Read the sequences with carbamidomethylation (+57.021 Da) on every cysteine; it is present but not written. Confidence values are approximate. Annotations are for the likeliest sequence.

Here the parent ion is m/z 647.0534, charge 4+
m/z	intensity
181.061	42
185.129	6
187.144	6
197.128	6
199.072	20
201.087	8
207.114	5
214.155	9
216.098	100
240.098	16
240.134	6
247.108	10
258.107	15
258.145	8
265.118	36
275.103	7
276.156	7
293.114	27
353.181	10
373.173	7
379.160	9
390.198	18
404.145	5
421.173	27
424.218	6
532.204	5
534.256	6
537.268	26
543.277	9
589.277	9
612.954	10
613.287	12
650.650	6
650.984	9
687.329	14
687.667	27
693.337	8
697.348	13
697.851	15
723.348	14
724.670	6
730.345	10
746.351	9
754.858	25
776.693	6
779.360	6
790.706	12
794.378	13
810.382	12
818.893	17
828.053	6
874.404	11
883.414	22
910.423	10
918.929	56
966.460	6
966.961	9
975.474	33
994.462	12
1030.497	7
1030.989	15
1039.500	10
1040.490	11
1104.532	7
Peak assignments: y2 (276.156); y3 (390.198); y4 (537.268); y5 (723.348); y6 (794.378); y8 (994.462); y11(2+) (697.348); y12(2+) (754.858); y13(2+) (818.893); y14(2+) (883.414); y14(3+) (589.277); y15(2+) (918.929); y15(3+) (612.954); y16(2+) (975.474); y16(3+) (650.650); y17(2+) (1039.500); y17(3+) (693.337); y19(3+) (790.706); b2 (216.098); b3 (379.160); y2-H2O (258.145); y3-NH3 (373.173); y12-NH3(2+) (746.351); y13-NH3(2+) (810.382); y14-H2O(2+) (874.404); y15-NH3(2+) (910.423); y16-H2O(2+) (966.460); y16-NH3(2+) (966.961); y17-H2O(2+) (1030.497); y17-NH3(2+) (1030.989); b2-NH3 (199.072); b12-NH3(2+) (730.345); int. LA (185.129); int. AE (201.087); int. EQ-H2O (240.098); int. EQ (258.107); int. YE-CO (265.118); int. YE-H2O (275.103); int. YE (293.114); int. QYE (421.173); int. YEQL (534.256); y15(3+)+i (613.287); y16(3+)+i (650.984); y11(2+)+i (697.851)
Candidates, best first:
- SQYEQLAEQN(deam)RKDAEAWFNEK: 0.85
Modifications: deamidation on N10 | Molecular formula: C112H165N31O40 | Calculated mass: 2584.1830 Da | Precursor mass error: +0.6 ppm | Bonds covered: 15 of 20 | From protein: Keratin, type I cytoskeletal 10 (KRT10, P13645) | Position in protein: 323-343 | Taxon: Homo sapiens | Neutral mass: 2584.184 Da | Residues the ladder does not order: S1-Q2, R11-D13, A14-E15, E20-K21

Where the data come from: The sample material stems from Escherichia coli. Recorded for this sample: material: seawater plankton. Digest: trypsin. Instrument used: Q Exactive.